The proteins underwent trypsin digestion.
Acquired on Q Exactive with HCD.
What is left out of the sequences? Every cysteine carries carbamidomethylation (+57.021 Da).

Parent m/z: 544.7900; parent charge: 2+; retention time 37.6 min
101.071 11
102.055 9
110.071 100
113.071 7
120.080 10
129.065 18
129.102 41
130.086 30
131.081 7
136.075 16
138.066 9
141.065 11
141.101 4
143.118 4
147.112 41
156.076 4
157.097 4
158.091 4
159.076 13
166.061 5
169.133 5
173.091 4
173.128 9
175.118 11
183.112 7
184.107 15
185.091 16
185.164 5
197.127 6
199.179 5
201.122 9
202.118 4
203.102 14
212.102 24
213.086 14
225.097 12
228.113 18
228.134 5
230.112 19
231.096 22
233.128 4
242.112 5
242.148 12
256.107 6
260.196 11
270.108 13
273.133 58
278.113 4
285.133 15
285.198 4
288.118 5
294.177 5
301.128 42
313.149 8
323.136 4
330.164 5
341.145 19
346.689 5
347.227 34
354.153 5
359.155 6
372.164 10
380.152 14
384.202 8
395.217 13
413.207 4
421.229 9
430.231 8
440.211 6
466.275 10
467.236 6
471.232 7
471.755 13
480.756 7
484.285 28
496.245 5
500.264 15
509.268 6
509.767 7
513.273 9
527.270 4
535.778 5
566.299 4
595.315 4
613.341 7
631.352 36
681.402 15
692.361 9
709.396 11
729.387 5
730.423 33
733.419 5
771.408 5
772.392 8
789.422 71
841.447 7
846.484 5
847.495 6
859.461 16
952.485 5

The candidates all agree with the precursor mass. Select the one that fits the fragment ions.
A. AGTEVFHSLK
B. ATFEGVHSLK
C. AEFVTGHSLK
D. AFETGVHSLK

Answer: A (AGTEVFHSLK). Matched b and y ions stand at 13 for A, 6 for B, 5 for C and 5 for D.

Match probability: 99%
Ions assigned: 110.071 (imm(H)); 147.112 (y(1)); 129.102 (y(1)-18); 631.352 (y(5)); 347.227 (y(3)); 730.423 (y(6)); 130.086 (y(1)-17); 484.285 (y(4)); 212.102 (b(3)-18); 231.096 (internal-TE); 230.112 (b(3)); 341.145 (b(4)-18); 129.065 (b(2)); 859.461 (y(7)); 500.264 (y(9)-18^2); 285.133 (internal-FH); 213.086 (internal-TE-18); 203.102 (internal-TE-28); 471.755 (y(8)-18^2); 270.108 (internal-GTE-18); 159.076 (internal-GT); 225.097 (internal-HS); 141.065 (internal-GT-18); 260.196 (y(2)); 101.071 (a(2)); 120.080 (imm(F)); 466.275 (y(4)-18); 372.164 (internal-FHS); 421.229 (y(7)-18^2); 201.122 (internal-SL); 173.128 (internal-SL-28); 102.055 (imm(E)); 430.231 (y(7)^2); 384.202 (internal-VFH); 131.081 (internal-GT-28); 183.112 (internal-SL-18); 613.341 (y(5)-18); 841.447 (y(7)-18); 509.767 (y(9)^2 M+1); 471.232 (internal-VFHS); 480.756 (y(8)^2); 359.155 (b(4)); 440.211 (b(5)-18); 509.268 (y(9)^2); 354.153 (internal-FHS-18); 535.778 (p-18^2); 330.164 (internal-TEV); 288.118 (internal-GTE); 202.118 (a(3))
Likely interfering peptide: HYPPVFSSR [z=2] - 175.118 (y(1)); 301.128 (b(2)); 496.245 (y(4)); 595.315 (y(5)); 789.422 (y(7)); 952.485 (y(8))